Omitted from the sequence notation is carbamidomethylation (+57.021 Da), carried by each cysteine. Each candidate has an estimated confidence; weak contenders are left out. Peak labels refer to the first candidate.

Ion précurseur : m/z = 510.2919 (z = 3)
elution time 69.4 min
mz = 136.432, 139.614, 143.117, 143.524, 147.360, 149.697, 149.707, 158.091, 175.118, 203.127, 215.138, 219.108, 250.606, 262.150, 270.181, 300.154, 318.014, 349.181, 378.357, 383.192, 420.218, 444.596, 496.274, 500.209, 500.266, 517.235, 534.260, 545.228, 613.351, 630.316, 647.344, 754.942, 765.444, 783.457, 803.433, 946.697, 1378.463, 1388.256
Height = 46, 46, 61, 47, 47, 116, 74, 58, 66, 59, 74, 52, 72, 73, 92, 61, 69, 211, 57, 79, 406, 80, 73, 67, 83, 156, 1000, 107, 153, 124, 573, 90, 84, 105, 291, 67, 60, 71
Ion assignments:
175.118: y1
262.150: y2
349.181: y3
420.218: y4
534.260: y5
647.344: y6
803.433: y8
270.181: b3
500.266: b5
613.351: b6
783.457: b8
158.091: y1-NH3
517.235: y5-NH3
630.316: y6-NH3
765.444: b8-H2O
215.138: int(TL)
300.154: int(GLE)
Candidates, best first:
1. VGLETLLGVLNASSR	0.99
Mods: none
Chemical formula: C66H117N19O22
Mass error: -5.3 ppm
Cleavages seen: 11 of 14
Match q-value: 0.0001
Neutral mass: 1527.854 Da
Residues the ladder does not order: V1-L3, E4-T5

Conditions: Proteolytic enzyme: trypsin. Instrument and fragmentation method: Orbitrap Fusion Lumos, HCD.